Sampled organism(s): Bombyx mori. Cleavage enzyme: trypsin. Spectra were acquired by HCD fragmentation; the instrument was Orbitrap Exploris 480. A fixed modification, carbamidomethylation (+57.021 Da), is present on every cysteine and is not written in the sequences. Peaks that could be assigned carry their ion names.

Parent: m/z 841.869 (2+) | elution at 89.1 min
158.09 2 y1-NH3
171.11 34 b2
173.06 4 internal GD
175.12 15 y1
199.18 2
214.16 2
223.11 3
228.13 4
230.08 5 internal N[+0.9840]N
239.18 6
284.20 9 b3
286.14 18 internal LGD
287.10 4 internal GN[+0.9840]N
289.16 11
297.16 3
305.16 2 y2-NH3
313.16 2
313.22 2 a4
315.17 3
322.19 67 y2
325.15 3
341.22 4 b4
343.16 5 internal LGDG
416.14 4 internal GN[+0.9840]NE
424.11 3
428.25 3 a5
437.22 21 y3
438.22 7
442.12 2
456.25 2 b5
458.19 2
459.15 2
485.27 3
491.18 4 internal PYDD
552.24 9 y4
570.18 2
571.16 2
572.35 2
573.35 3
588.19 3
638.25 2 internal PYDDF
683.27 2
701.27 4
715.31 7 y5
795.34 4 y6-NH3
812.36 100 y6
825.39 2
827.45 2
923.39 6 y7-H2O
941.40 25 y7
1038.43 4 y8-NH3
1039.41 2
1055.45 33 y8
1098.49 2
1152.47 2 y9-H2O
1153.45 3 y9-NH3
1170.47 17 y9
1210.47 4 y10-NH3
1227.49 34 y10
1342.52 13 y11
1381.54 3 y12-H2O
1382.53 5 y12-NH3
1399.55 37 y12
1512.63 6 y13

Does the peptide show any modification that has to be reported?
Yes, modified as follows: deamidation on N7.

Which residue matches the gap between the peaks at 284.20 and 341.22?
The distance between the peaks is 57.02, which fits the residue mass of glycine (G), 57.02.

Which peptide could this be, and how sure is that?
GLLGDGN[+0.9840]NEPYDDFR
Confidence: secure, 98%